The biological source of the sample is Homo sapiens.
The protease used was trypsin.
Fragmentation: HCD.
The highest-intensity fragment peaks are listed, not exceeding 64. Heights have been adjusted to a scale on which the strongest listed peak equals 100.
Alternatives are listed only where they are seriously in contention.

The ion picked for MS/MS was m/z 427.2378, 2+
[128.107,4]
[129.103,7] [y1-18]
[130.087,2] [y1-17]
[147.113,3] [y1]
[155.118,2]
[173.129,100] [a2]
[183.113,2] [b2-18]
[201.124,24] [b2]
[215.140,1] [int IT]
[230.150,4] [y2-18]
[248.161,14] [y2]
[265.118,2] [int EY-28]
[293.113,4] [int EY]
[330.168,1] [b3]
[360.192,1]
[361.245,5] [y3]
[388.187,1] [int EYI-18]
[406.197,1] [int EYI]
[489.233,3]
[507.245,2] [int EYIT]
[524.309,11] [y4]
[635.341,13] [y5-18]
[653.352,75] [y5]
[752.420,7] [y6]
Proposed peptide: TVEYITK
Posterior probability: 0.99
Elemental formula: C39H64N8O13
Intensity explained: 96%
Protein: MLX-interacting protein (MLXIP, Q9HAP2)
Residues: 762-768
Species: Homo sapiens
Order not shown by the fragments: none